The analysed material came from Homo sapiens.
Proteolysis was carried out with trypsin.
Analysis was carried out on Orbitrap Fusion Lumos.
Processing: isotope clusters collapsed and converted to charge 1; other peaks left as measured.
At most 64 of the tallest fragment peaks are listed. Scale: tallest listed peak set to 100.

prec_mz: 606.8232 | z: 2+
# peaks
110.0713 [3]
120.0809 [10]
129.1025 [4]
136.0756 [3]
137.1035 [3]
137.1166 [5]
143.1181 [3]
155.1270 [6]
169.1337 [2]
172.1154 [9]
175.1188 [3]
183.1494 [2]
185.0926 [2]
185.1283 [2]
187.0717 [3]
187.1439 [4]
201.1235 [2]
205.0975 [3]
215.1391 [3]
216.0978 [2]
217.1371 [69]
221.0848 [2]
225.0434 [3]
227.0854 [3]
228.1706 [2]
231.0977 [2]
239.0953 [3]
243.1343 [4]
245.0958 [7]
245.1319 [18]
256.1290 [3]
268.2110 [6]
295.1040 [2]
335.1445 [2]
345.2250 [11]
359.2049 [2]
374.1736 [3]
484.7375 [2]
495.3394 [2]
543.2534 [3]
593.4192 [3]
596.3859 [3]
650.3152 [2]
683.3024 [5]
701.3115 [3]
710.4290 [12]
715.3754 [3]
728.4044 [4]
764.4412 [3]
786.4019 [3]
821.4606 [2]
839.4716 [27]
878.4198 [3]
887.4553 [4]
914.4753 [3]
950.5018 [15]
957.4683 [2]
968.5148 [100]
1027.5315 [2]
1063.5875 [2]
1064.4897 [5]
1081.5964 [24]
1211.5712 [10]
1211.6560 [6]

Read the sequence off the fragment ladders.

The 2+ precursor at m/z 606.8232 corresponds to a neutral mass of 1211.632 Da.

y ladder, read from the C-terminal end, beginning with water plus a proton (19.018):
y1 155.1270: +136.1092 = K(+8.01)
y2 268.2110: +113.0840 = L/I
y4 495.3394: +227.1284 = possibly A + R, or L/I + N, or Q + V (order not shown)
y5 596.3859: +101.0465 = T
y6 710.4290: +114.0431 = N
y7 839.4716: +129.0426 = E
y8 968.5148: +129.0432 = E
y9 1081.5964: +113.0816 = L/I
Remaining mass between the last y ion and MH+: 131.04 = M

From the N-terminus, the b series, with one proton (1.007) as its origin:
b2 245.1319: +244.1246 = possibly F + P, or L/I + M (order not shown)
b3 374.1736: +129.0417 = E

So far the sequence reads MLEENT{227.1284}LK[Label:13C(6)15N(2)], with masses in place of the unread parts. L = Leu or Ile.

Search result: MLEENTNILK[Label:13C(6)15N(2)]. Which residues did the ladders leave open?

227.1284 Da is NI, whose residues add up to 227.127.
Its calculated mass is 1211.631 Da, and the precursor gives 1211.632.

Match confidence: 99%
Assignments: y_1-18 137.1166, y_1 155.1270, internal LE-28 215.1391, internal NT 216.0978, a_2 217.1371, internal LE 243.1343, b_2 245.1319, y_2 268.2110, b_3 374.1736, y_4 495.3394, y_5 596.3859, y_6 710.4290, y_7-18 821.4606, y_7 839.4716, y_8-18 950.5018, y_8 968.5148, y_9-18 1063.5875, y_9 1081.5964